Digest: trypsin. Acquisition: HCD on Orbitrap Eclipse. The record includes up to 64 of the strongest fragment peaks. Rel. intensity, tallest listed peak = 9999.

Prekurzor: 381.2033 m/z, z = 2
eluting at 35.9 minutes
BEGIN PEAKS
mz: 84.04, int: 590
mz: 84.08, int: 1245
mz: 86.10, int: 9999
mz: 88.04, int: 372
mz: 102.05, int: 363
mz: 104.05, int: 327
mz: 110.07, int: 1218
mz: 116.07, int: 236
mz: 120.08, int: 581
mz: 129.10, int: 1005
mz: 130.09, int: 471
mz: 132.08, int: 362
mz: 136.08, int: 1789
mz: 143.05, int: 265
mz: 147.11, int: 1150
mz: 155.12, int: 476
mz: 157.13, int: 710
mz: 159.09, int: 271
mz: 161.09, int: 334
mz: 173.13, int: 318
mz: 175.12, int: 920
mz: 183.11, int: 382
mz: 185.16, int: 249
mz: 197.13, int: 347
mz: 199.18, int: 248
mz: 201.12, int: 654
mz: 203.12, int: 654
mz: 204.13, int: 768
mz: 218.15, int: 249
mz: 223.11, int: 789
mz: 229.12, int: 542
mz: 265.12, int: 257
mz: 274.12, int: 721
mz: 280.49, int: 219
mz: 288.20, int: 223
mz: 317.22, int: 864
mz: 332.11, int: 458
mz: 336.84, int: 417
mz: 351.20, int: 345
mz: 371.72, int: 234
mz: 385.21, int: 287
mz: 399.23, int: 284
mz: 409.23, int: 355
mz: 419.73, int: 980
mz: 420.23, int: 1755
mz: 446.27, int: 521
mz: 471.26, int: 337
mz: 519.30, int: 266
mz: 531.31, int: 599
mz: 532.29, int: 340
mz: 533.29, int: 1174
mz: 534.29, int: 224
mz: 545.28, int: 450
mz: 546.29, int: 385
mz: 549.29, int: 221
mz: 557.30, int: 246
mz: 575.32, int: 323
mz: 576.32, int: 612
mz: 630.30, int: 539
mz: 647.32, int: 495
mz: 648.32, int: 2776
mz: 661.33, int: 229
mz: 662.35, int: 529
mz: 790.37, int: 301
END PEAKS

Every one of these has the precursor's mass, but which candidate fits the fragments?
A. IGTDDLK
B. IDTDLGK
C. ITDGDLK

B, which is IDTDLGK.

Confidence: firm, 98%
Assigned peaks: 147.11 y1, 204.13 y2, 317.22 y3, 533.29 y5, 648.32 y6, 229.12 b2, 129.10 y1-H2O, 130.09 y1-NH3, 630.30 y6-H2O, 201.12 a2, 332.11 internal-DTD, 84.08 imm. K-NH3, 86.10 imm. L/I, 88.04 imm. D